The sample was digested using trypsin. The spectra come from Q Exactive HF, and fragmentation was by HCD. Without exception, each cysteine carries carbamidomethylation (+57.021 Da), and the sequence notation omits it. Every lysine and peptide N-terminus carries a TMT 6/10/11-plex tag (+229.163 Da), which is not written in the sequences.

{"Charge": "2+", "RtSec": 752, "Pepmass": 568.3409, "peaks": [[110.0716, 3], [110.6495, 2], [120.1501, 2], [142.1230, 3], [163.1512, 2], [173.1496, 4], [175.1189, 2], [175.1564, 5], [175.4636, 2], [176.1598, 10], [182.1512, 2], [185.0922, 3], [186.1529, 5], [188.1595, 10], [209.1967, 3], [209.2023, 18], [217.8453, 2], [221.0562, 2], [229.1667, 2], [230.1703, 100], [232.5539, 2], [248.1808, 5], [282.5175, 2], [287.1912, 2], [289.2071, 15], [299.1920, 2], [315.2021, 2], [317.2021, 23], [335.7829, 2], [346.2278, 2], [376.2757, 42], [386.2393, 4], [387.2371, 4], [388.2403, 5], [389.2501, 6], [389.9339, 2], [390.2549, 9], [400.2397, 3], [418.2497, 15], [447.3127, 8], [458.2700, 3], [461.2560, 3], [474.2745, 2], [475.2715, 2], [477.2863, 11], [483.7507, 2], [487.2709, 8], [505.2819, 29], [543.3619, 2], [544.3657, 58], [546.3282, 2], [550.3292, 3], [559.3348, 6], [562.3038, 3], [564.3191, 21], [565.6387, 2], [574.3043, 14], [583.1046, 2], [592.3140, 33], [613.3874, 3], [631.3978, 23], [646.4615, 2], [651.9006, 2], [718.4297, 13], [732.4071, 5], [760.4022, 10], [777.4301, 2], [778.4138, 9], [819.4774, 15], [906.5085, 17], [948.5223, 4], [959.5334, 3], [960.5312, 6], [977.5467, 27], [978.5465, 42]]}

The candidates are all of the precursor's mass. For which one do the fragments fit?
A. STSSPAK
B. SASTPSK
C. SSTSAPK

A (STSSPAK). For the b and y ions, the match counts are 11 for A, 6 for B and 8 for C.

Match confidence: near certain, 99%
Peaks accounted for:
y1	376.2757
y2	447.3127
y3	544.3657
y4	631.3978
y5	718.4297
y6	819.4774
b1	317.2021
b2	418.2497
b3	505.2819
b4	592.3140
b6	760.4022
y4-H2O	613.3874
b2-H2O	400.2397
b3-H2O	487.2709
b4-H2O	574.3043
a1	289.2071
a2	390.2549
a3	477.2863
a4	564.3191
a6	732.4071
prec-H2O++	559.3348
internal SP	185.0922
cleaved tag	230.1703